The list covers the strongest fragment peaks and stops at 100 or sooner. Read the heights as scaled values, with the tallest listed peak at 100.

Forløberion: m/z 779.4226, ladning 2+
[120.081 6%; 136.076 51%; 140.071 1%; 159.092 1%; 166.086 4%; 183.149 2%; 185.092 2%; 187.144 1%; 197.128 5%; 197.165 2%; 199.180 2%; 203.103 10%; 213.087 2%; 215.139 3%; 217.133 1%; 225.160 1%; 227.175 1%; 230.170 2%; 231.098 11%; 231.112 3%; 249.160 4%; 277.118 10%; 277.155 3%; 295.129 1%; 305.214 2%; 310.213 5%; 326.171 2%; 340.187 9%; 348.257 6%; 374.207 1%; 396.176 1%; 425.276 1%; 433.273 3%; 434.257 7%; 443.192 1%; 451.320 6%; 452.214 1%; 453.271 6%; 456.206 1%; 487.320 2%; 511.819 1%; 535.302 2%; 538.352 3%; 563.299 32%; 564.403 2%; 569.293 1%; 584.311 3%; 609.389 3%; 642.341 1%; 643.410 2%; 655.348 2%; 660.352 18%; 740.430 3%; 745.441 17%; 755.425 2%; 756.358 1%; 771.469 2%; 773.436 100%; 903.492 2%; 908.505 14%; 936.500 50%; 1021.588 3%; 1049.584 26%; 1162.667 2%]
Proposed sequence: (+304.21)-EEPIYIITEF - 0.99
Molecular formula: C68[13C]7H113N11[15N]2O22
Calculated monoisotopic mass: 1556.8299 Da
Cleavages seen: 9 of 9
From protein: Tyrosine-protein kinase Lyn (Lyn, Q07014)
Residues: 312-321
Observed mass: 1556.831 Da
Peptide ends: one end was not made by the enzyme
Stretches of unproven order: none
Explained peaks: Imm-F at 120.081, Imm-Y at 136.076, y1 at 166.086, int. IT-CO at 187.144, int. IT-H2O at 197.128, int. II-CO at 199.180, int. TE-CO at 203.103, int. TE-H2O at 213.087, int. IT at 215.139, int. II at 227.175, int. TE at 231.098, int. IY-CO at 249.160, y2-H2O at 277.118, int. IY at 277.155, y2 at 295.129, whole tag at 305.214, int. EPI at 340.187, int. PIY at 374.207, y3 at 396.176, b1 at 434.257, a2 at 535.302, b2 at 563.299, b3-H2O at 642.341, b3 at 660.352, a4 at 745.441, b4-H2O at 755.425, b4 at 773.436, a5 at 908.505, b5 at 936.500, a6 at 1021.588, b6 at 1049.584, b7 at 1162.667

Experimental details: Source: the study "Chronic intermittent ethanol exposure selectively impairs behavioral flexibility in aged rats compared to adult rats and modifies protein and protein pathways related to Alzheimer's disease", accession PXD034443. Material from Rattus norvegicus was analysed. Experimental condition: material: hippocampus; time: young adult (8 weeks old at start); tmt mix: ethanol gavage and water gavage rats; fraction: 15. Peptides were generated by digestion with trypsin. The spectra were recorded on Q Exactive HF.